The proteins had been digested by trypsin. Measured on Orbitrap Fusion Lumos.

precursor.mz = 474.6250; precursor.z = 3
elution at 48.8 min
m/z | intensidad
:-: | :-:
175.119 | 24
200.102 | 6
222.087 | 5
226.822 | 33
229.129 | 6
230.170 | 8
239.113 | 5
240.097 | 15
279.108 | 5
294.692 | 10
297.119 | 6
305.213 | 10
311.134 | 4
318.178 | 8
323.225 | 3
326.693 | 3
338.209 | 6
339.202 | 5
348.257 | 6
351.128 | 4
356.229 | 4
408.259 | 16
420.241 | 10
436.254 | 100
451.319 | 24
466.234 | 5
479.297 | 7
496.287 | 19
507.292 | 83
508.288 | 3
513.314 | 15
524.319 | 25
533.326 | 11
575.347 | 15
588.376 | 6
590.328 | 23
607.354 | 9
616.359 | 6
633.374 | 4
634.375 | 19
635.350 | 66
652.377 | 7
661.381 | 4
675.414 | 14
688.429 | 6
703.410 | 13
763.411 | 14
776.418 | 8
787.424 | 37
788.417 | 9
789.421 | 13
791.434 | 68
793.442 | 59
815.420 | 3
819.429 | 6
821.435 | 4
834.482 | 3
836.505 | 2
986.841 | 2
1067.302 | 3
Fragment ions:
y1 +K(+304.21) 451.319
y2 +H 588.376
y2(2+) 294.692
y3 +S 675.414
y3(2+) 338.209
b1 +(+304.21)-D 420.241
b2 +I 533.326
b3 +T 634.375
b5 +LS 834.482
b3-H2O 616.359
whole tag 305.213
Peptide matches:
- (+304.21)-DITLSHK(+304.21) 0.90
Molecular formula: C51[13C]14H110N12[15N]4O18
Calculated monoisotopic mass: 1420.8535 Da
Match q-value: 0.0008
Order taken from the database: none